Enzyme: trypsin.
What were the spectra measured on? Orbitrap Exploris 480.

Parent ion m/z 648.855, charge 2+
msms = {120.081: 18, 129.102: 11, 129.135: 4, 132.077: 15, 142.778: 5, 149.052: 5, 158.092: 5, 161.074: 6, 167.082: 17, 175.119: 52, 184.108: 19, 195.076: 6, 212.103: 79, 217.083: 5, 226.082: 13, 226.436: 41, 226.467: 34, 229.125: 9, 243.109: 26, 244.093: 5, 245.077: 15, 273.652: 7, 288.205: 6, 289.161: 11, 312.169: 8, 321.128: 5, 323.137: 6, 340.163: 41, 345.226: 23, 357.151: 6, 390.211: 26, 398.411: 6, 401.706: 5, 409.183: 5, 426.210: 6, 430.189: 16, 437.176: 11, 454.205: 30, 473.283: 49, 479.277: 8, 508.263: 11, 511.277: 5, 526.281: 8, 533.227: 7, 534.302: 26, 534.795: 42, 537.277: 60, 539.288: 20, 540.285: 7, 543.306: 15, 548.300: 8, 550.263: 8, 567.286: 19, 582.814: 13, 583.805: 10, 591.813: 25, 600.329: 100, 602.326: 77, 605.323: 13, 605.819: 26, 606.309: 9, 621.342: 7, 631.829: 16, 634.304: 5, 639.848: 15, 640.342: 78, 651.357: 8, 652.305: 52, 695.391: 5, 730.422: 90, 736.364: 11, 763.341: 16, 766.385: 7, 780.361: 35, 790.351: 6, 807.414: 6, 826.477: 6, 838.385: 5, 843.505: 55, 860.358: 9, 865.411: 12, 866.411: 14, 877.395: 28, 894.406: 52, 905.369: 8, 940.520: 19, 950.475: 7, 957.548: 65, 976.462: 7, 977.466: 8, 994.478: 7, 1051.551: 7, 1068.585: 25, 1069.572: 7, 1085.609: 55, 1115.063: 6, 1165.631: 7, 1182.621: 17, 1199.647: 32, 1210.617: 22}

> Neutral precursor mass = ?
M = (m/z − 1.00728) × 2 = 1295.695 Da.

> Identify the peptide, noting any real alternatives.
1. PNQNLKEQGLR: firm, 99%

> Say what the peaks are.
158.09  y1-NH3
175.12  y1
184.11  a2
195.08  b2-NH3
212.10  b2
243.11  int. NQ
288.21  y2
312.17  a3
323.14  b3-NH3
340.16  b3
345.23  y3
357.15  int. NQN
426.21  a4
437.18  b4-NH3
454.21  b4
473.28  y4
479.28  y8++
534.30  y9-H2O++
534.80  y9-NH3++
543.31  y9++
550.26  b5-NH3
567.29  b5
591.81  y10-NH3++
600.33  y10++
602.33  y5
639.85  prec-H2O++
640.34  prec-NH3++
695.39  b6
730.42  y6
826.48  y7-NH3
843.51  y7
940.52  y8-NH3
957.55  y8
1068.59  y9-NH3
1085.61  y9
1182.62  y10-NH3
1199.65  y10

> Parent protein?
Collagen alpha-2(VI) chain (COL6A2, P12110), residues 192 to 202.

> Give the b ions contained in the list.
b2, b3, b4, b5 and b6.